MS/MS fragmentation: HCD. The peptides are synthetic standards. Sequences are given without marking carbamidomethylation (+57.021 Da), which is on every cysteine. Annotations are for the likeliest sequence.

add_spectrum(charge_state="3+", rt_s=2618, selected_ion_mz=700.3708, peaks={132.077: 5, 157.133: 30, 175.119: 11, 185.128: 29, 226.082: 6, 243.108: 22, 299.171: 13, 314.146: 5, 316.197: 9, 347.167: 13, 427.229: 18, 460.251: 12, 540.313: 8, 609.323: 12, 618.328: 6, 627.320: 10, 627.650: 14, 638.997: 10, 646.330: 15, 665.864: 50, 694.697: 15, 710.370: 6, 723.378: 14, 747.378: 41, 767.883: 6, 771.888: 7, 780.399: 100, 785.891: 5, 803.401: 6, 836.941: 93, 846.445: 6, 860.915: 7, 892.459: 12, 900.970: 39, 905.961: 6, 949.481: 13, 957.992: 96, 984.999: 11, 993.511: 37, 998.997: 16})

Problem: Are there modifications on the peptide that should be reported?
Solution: No, none.

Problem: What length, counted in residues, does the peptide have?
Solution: 18 amino acid residues.

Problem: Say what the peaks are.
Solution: y13++ = 780.399, y16++ = 957.992, y14++ = 836.941, y11++ = 665.864, y6 = 747.378, y15++ = 900.970, y17++ = 993.511, a2 = 157.133, b2 = 185.128, NQ internal = 243.108, b4 = 427.229, y5 = 646.330, precursor-NH3+++ = 694.697, y12++ = 723.378, y3 = 347.167, y16-NH3++ = 949.481, b3 = 299.171, y15-NH3++ = 892.459, y4 = 460.251, y10++ = 609.323, y17-NH3++ = 984.999, y1 = 175.119, y16+++ = 638.997, b5 = 540.313, y13-NH3++ = 771.888, y7 = 846.445, b11-H2O++ = 618.328, ANQ internal = 314.146

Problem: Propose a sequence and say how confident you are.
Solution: LANQINDLRQSVTWLGDR, 0.99